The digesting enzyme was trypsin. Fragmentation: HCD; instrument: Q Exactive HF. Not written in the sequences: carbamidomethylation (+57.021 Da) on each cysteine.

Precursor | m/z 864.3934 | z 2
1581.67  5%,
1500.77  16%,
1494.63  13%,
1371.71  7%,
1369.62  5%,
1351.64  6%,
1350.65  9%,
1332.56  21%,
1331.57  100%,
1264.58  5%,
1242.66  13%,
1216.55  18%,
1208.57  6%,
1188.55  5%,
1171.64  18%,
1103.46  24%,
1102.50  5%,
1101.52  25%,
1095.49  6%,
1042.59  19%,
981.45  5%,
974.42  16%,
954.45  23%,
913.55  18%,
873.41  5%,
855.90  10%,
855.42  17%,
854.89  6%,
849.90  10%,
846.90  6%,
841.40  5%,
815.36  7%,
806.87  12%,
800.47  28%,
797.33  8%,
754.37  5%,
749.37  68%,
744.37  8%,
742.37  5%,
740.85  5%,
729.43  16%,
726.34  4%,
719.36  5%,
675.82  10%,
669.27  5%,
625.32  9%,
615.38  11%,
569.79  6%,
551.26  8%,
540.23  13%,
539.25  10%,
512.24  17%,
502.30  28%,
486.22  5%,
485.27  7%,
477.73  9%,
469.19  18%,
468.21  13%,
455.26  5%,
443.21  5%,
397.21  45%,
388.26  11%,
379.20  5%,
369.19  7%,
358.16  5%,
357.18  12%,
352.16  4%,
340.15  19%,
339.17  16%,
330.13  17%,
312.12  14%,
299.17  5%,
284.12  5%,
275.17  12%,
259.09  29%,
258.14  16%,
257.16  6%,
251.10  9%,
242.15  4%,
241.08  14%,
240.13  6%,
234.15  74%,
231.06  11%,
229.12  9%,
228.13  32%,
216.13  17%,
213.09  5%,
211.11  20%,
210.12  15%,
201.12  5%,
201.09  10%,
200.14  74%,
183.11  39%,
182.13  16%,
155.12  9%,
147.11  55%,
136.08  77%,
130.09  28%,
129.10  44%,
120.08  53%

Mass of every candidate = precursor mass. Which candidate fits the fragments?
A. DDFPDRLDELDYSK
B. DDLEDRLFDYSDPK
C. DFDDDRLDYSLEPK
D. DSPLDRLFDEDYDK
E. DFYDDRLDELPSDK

Answer: A, DDFPDRLDELDYSK.

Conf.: 99%
Peak labels:
- y1 +K, 147.11
- y2 +S, 234.15
- y3 +Y, 397.21
- y4 +D, 512.24
- y5 +L, 625.32
- y9++, 569.79
- y11 +PD, 1350.65
- y11++, 675.82
- y12++ +F, 749.37
- y13++ +D, 806.87
- b2 +DD, 231.06
- b8, 974.42
- b9 +E, 1103.46
- b10 +L, 1216.55
- b11 +D, 1331.57
- b12 +Y, 1494.63
- b13 +S, 1581.67
- y1-H2O, 129.10
- y1-NH3, 130.09
- y2-H2O, 216.13
- y3-H2O, 379.20
- y12-NH3++, 740.85
- a10, 1188.55
- internal LD-CO, 201.12
- internal PD, 213.09
- internal LD, 229.12
- internal YS, 251.10
- internal LDE-H2O, 340.15
- internal LDE, 358.16
- internal PDR, 369.19
- internal PDRLDE, 726.34
- imm(F), 120.08
- imm(Y), 136.08